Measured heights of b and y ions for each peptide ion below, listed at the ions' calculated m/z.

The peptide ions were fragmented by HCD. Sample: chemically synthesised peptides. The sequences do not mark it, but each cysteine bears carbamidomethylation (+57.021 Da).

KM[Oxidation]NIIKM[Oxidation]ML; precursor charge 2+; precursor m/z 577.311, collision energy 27
132.102 28 y1
263.142 37 y2
410.178 22 y3
446.243 34 b7^2
503.265 26 b4
511.763 100 b8^2
538.273 35 y4
616.349 55 b5
651.357 33 y5
744.444 57 b6
878.484 40 y7
1025.519 46 y8

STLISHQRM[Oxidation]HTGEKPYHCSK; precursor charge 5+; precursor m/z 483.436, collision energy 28
147.113 7 y1
189.087 58 b2
396.179 14 y6^2
524.748 15 y8^2
531.234 13 y4
553.258 28 y9^2
592.275 21 y14^3
603.782 11 y10^2
637.962 21 y15^3
666.972 100 y16^3
683.338 10 b12^2
704.667 18 y17^3
791.350 13 y6

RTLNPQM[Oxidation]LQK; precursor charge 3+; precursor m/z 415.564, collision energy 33
147.113 69 y1
186.124 6 b3^2
258.156 37 b2
275.171 15 y2
291.672 6 b5^2
371.240 52 b3
380.705 17 y6^2
388.255 26 y3
485.283 100 b4
494.268 4 y8^2
535.291 16 y4
582.336 16 b5
710.394 8 b6
760.402 10 y6
857.430 5 b7

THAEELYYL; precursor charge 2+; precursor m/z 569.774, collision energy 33
132.102 34 y1
239.114 24 b2
295.165 55 y2
310.151 16 b3
439.194 16 b4
568.236 55 b5
681.320 100 b6
844.384 59 b7
1007.447 6 b8

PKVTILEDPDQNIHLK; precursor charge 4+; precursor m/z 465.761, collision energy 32
147.113 26 y1
226.155 16 b2
260.197 22 y2
270.181 5 b5^2
322.179 17 y8^3
325.223 11 b3
397.256 25 y3
426.271 8 b4
448.758 9 b8^2
482.764 100 y8^2
539.355 34 b5
540.278 20 y9^2
604.799 11 y10^2
624.383 20 y5
652.439 8 b6
752.441 12 y6
867.468 20 y7
964.521 20 y8

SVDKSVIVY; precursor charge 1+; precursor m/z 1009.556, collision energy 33
182.081 9 y1
187.108 27 b2
302.135 25 b3
430.230 71 b4
517.262 81 b5
616.330 100 b6
729.414 69 b7
828.483 39 b8

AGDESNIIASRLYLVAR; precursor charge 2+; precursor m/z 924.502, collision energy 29
175.119 22 y1
244.093 3 b3
246.156 5 y2
345.224 2 y3
373.135 2 b4
458.309 2 y4
574.210 4 b6
621.372 3 y5
637.901 2 y11^2
687.294 7 b7
694.922 2 y12^2
695.852 2 b13^2
734.456 4 y6
738.438 28 y13^2
752.394 2 b14^2
801.928 2 b15^2
802.960 100 y14^2
860.473 11 y15^2
977.589 2 y8
1114.549 3 b11
1161.710 1 y10
1227.633 1 b12
1390.696 3 b13
1503.780 4 b14
1602.849 4 b15
1673.886 12 b16

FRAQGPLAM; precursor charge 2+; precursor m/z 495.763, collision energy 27
150.058 70 y1
221.095 48 y2
304.177 4 b2
329.177 22 b6^2
375.214 3 b3
385.719 13 b7^2
421.238 16 b8^2
431.232 5 y4
488.254 4 y5
503.272 10 b4
560.294 17 b5
770.431 100 b7
841.468 76 b8

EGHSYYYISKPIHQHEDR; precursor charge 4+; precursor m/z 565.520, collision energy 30
175.119 12 y1
278.627 9 y4^2
290.146 12 y2
324.130 10 b3
342.657 4 y5^2
344.505 1 y8^3
411.186 17 y6^2
416.214 3 y10^3
419.188 10 y3
450.680 1 b7^2
453.909 8 y11^3
467.728 5 y7^2
508.264 7 y12^3
516.255 100 y8^2
525.925 1 b13^3
556.247 27 y4
562.618 6 y13^3
574.226 7 b5
580.302 15 y9^2
616.972 3 y14^3
623.818 83 y10^2
645.983 10 y15^3
680.360 37 y11^2
684.306 15 y5
737.289 28 b6
761.892 19 y12^2
788.383 4 b13^2
821.365 12 y6
843.423 7 y13^2
900.352 25 b7
934.449 3 y7
1013.436 4 b8
1031.502 20 y8
1100.468 1 b9

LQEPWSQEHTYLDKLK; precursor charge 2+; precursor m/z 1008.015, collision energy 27
242.150 21 b2
260.197 4 y2
371.193 11 b3
388.292 10 y3
503.319 5 y4
616.403 4 y5
681.357 4 y11^2
741.357 4 b6
774.396 5 y12^2
779.466 5 y6
822.923 100 y13^2
869.415 8 b7
878.420 29 b14^2
880.514 5 y7
887.444 22 y14^2
934.963 21 b15^2
951.473 5 y15^2
998.458 5 b8
1017.573 9 y8
1135.517 4 b9
1146.615 6 y9
1274.674 5 y10
1361.706 10 y11
1399.628 3 b11
1512.712 5 b12
1627.739 10 b13
1644.838 17 y13
1755.834 3 b14
1773.881 6 y14

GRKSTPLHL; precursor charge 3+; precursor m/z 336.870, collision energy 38
132.102 15 y1
171.616 2 b3^2
191.626 2 y3^2
214.130 35 b2
215.132 8 b4^2
240.152 6 y4^2
269.161 100 y2
314.182 2 b6^2
342.225 18 b3
382.245 10 y3
429.257 5 b4
479.298 6 y4
530.305 5 b5
580.345 2 y5
740.441 2 b7

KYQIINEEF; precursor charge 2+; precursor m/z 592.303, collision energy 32
166.086 100 y1
292.166 6 b2
295.129 5 y2
420.224 25 b3
445.243 6 b7^2
533.308 39 b4
538.214 3 y4
646.392 39 b5
760.435 20 b6
889.478 39 b7
1018.520 23 b8

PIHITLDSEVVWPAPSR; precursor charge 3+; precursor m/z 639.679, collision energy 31
175.119 6 y1
211.144 3 b2
264.150 10 y5^2
348.203 5 b3
357.190 6 y6^2
359.204 11 y3
430.241 8 y4
439.243 1 b8^2
461.287 6 b4
503.764 13 b9^2
527.294 100 y5
553.298 5 b10^2
675.419 2 b6
713.373 31 y6
790.446 6 b7
812.441 10 y7
877.478 3 b8
1006.520 26 b9
1105.589 27 b10
1204.657 17 b11

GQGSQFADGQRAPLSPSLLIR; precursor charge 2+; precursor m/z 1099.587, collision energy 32
175.119 11 y1
186.087 1 b2
243.109 1 b3
288.203 1 y2
401.287 1 y3
514.371 1 y4
605.268 1 b6
611.885 1 y11^2
675.914 1 y12^2
698.456 5 y6
704.425 100 y13^2
761.939 2 y14^2
785.488 3 y7
791.332 3 b8
797.457 1 y15^2
842.906 1 b17^2
870.991 2 y16^2
899.448 1 b18^2
935.021 1 y17^2
955.990 1 b19^2
978.537 1 y18^2
995.625 9 y9
1007.047 1 y19^2
1012.532 1 b20^2
1066.662 7 y10
1071.077 1 y20^2
1132.513 3 b11
1203.550 3 b12
1407.843 3 y13
1413.687 1 b14
1500.719 3 b15
1797.888 1 b18
1910.972 1 b19